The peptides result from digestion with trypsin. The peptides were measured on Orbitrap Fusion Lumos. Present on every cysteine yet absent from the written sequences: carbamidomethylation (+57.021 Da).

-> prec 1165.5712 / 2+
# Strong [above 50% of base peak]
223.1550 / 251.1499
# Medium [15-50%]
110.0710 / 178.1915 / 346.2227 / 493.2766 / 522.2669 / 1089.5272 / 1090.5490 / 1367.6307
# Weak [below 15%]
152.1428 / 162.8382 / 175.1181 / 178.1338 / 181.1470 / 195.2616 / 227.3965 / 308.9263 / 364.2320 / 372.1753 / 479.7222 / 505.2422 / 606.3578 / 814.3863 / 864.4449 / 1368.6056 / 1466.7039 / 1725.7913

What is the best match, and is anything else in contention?
HILELEEVYDYLYQPSYR (almost certain)

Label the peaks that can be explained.
175.12 → y1 +R
522.27 → y4 +PSY
1089.53 → y8
1367.63 → y10 +YD
1466.70 → y11 +V
251.15 → b2 +HI
364.23 → b3 +L
493.28 → b4 +E
606.36 → b5 +L
864.44 → b7 +EE
505.24 → y4-NH3
346.22 → b3-H2O
223.16 → a2
372.18 → int ELE
110.07 → Imm-H

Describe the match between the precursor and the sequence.
Calculation gives m/z 1165.5706, hence an error of +0.5 ppm.

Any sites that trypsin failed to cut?
No site was missed.

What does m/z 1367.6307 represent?
Assignment for m/z 1367.6307: y10, i.e. the last 10 residues (YDYLYQPSYR), charge 1+.

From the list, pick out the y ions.
y1, y4, y8, y10 and y11.